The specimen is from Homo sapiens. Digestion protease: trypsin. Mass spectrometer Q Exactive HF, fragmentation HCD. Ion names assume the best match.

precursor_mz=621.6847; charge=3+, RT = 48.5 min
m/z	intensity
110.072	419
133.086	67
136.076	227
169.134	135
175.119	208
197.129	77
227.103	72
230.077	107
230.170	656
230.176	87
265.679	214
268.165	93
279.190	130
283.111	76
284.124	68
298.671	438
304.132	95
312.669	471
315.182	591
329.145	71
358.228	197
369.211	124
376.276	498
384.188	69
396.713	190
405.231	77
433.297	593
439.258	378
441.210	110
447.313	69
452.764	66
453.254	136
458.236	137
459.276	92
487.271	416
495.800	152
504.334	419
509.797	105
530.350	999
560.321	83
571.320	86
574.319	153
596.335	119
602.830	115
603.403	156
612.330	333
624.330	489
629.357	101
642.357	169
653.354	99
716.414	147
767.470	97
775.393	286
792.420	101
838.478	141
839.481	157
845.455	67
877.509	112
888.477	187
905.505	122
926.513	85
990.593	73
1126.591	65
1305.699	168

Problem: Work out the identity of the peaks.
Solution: y1 376.276 | y2 433.297 | y3 530.350 | y3^2 265.679 | y5 716.414 | y6 845.455 | b1 358.228 | b3 629.357 | b3^2 315.182 | b4 792.420 | b4^2 396.713 | b5 905.505 | b5^2 453.254 | b6^2 509.797 | b7^2 574.319 | b8^2 602.830 | b3-NH3 612.330 | b4-NH3 775.393 | b5-NH3 888.477 | a5 877.509 | internal EP 227.103 | internal GEP 284.124 | immonium Y 136.076 | whole tag 230.170

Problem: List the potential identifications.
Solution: [TMT6plex]-QRDYILEGEPGK[TMT6plex] (prob. 0.99)

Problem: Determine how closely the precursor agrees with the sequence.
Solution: Against the calculated m/z of 621.6841, the error is +1.0 ppm.

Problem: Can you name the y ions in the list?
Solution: y1, y2, y3, y5 and y6.

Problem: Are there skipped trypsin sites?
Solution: 1, C-terminal to R2.

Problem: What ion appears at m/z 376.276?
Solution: m/z: 376.276 | Ion: y1 | Description: the last residue (K), charge 1+